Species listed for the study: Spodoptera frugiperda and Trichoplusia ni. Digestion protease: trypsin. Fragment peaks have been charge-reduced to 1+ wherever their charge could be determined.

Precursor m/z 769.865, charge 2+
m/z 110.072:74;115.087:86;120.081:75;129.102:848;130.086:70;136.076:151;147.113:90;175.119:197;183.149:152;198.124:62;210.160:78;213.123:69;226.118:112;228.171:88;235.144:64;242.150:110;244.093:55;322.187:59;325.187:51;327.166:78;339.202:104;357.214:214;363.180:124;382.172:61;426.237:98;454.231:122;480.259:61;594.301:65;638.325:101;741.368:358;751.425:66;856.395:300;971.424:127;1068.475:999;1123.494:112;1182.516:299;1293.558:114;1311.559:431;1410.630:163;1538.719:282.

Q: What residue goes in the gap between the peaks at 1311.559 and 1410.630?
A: A gap of 99.071 fits valine (V), residue mass 99.068.

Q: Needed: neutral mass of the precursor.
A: M = (m/z − 1.00728) × 2 = 1537.715 Da.

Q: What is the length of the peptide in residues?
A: Residue count: 13.

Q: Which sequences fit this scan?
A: KVENPDDFNSAFR (very high, 99%)

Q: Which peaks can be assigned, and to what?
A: 1068.475 [y9], 1311.559 [y11], 741.368 [y6], 856.395 [y7], 1182.516 [y10], 1538.719 [prec], 357.214 [b3], 175.119 [y1], 1410.630 [y12], 971.424 [y8], 454.231 [b4-NH3], 1293.558 [y11-H2O], 339.202 [b3-H2O], 228.171 [b2], 210.160 [b2-H2O], 120.081 [imm F], 594.301 [y5], 480.259 [y4], 322.187 [y2], 244.093 [int EN]

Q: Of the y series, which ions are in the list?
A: y1, y2, y4, y5, y6, y7, y8, y9, y10, y11 and y12.

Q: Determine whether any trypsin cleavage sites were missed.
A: 1 found, after K1.

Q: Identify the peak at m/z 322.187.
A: The peak at m/z 322.187 comes from y2, that is, the last 2 residues (FR), charge 1+.